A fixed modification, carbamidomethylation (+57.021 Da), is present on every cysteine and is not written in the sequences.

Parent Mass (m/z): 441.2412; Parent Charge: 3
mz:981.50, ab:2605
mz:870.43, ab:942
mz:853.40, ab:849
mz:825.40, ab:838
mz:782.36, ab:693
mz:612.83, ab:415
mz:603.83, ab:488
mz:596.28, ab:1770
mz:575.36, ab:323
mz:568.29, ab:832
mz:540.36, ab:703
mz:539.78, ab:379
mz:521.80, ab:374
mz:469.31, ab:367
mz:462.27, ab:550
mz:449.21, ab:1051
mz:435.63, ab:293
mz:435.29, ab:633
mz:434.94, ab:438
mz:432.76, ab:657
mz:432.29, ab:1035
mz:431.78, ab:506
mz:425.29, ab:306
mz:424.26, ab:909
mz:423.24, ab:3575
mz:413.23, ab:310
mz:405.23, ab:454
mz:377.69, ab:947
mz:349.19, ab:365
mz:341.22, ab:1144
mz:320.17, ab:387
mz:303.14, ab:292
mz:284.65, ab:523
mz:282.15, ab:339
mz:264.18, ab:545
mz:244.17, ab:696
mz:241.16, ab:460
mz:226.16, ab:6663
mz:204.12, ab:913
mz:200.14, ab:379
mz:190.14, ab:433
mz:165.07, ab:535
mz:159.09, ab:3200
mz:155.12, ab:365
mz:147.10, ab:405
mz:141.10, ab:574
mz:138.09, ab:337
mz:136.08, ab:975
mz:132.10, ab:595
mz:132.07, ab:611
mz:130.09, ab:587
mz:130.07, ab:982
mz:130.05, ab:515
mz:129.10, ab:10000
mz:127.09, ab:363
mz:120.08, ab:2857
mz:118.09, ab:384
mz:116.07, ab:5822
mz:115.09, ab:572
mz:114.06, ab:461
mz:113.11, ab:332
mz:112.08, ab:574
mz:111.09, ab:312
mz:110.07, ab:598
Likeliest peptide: YREFWAKPKP
How sure: 0.99
Also possible: nothing close
Modified residues: none
Chemical formula: C65H92N16O14
Theoretical neutral mass: 1320.6979 Da
Error: +2.9 ppm
Intensity explained: 47%
Backbone bonds with an ion: 8 of 9
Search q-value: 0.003
Taxon: Homo sapiens
Precursor neutral mass: 1320.702 Da
Order not fixed by the main ion series: Y1-R2
Annotation: [(116.07, "y1"), (120.08, "Imm-F"), (136.08, "Imm-Y"), (159.09, "Imm-W"), (226.16, "y2-H2O"), (244.17, "y2"), (303.14, "b2-NH3"), (320.17, "b2"), (341.22, "y3"), (425.29, "internal-AKPK"), (449.21, "b3"), (469.31, "y4"), (539.78, "b8^2"), (540.36, "y5"), (568.29, "a4"), (596.28, "b4"), (603.83, "b9^2"), (782.36, "b5"), (853.40, "b6"), (981.50, "b7")]

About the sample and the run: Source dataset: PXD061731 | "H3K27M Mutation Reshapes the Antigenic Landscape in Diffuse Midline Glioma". The sample comes from Homo sapiens. The sample: strain: BT245; material: cells; genotype: H3K27M knockout (mutant H3F3A allele disrupted); health: diffuse midline glioma, H3K27-altered; treatment: untreated; medium: tumour stem medium; extract: HLA class I immunoprecipitation (W6/32). Sample preparation did not include digestion with a protease. Spectra were acquired by HCD fragmentation; the instrument was Orbitrap Exploris 480.